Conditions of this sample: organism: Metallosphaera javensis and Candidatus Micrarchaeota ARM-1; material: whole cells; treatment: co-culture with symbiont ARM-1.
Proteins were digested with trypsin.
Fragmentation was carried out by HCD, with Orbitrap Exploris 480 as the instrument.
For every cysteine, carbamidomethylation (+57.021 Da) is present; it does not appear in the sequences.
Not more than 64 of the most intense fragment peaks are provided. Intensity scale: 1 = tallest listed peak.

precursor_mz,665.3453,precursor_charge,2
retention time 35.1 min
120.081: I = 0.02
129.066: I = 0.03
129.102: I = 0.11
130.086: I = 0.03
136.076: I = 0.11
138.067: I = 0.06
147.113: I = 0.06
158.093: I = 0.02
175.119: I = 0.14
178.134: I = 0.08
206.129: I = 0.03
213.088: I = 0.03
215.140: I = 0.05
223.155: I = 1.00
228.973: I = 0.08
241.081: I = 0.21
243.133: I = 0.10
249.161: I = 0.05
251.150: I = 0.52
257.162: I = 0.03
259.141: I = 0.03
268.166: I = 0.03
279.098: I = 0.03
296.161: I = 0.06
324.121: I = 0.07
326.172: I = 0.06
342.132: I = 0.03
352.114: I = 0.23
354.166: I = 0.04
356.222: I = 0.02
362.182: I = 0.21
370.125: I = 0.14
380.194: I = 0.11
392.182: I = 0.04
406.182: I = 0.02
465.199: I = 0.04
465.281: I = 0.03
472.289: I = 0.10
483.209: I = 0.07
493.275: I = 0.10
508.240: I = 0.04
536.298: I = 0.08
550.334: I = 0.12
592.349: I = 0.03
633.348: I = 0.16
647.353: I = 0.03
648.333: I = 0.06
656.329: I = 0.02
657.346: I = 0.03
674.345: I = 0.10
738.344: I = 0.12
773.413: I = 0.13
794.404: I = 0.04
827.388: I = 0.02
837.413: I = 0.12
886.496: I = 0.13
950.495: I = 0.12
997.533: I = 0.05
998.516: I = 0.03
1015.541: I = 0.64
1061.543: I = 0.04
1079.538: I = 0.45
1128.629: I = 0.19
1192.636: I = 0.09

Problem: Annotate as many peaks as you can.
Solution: 175.119 y1 +R, 738.344 y6, 837.413 y7 +V, 950.495 y8 +L, 1079.538 y9 +E, 1192.636 y10 +I, 251.150 b2 +HI, 380.194 b3 +E, 493.275 b4 +L, 592.349 b5 +V, 794.404 b7 +SD, 158.093 y1-NH3, 259.141 y2-NH3, 406.182 y3-NH3, 472.289 y4-CH4SO, 674.345 y6-CH4SO, 773.413 y7-CH4SO, 886.496 y8-CH4SO, 1015.541 y9-CH4SO, 1061.543 y9-H2O, 1128.629 y10-CH4SO, 362.182 b3-H2O, 223.155 a2, 465.281 a4, 633.348 prec-CH4SO²⁺, 215.140 internal IE-CO, 243.133 internal IE

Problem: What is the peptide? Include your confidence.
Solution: HIELVSDIM(ox)TR, probability 0.99

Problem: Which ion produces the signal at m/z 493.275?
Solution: m/z 493.275 is labelled b4, which refers to the first 4 residues (HIEL), charge 1+.

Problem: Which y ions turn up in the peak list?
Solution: y1, y6, y7, y8, y9 and y10.